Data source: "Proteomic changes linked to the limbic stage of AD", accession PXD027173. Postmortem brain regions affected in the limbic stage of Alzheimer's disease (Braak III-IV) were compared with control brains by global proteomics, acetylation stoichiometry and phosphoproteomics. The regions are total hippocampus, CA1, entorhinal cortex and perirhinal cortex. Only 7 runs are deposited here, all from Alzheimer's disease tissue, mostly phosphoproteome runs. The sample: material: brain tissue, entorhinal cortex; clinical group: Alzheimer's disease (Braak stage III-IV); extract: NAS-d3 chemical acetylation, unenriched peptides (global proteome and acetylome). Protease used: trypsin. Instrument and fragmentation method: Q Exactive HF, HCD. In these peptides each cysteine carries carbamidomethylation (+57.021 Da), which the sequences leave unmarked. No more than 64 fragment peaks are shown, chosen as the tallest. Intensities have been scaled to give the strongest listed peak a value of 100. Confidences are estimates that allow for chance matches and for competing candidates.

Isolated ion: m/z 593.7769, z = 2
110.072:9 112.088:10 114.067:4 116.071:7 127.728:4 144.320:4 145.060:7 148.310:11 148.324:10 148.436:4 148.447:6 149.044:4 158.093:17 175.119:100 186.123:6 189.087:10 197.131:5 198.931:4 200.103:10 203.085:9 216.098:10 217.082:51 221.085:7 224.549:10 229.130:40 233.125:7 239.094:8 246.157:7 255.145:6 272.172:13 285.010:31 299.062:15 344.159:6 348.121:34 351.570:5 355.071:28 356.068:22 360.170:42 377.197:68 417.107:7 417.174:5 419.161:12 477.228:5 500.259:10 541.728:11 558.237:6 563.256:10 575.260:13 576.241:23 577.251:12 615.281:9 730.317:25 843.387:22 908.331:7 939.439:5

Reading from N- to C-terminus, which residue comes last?
R (arginine).

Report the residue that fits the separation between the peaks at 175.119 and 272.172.
Spacing 97.053 -> proline (P), residue mass 97.053.

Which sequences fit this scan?
SGAQIDDNNPR
Match probability: 99%

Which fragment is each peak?
| m/z | ion |
|---|---|
| 112.088 | immonium R-NH3 |
| 145.060 | b2 |
| 158.093 | y1-NH3 |
| 175.119 | y1 |
| 216.098 | b3 |
| 255.145 | y2-NH3 |
| 272.172 | y2 |
| 344.159 | b4 |
| 477.228 | y8-H2O^2 |
| 500.259 | y4 |
| 615.281 | y5 |
| 730.317 | y6 |
| 843.387 | y7 |

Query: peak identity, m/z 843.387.
m/z 843.387 represents y7, namely the last 7 residues (IDDNNPR), charge 1+.

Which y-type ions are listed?
y1, y2, y4, y5, y6 and y7.

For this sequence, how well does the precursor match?
The m/z calculates to 593.7760, so the error is +1.5 ppm.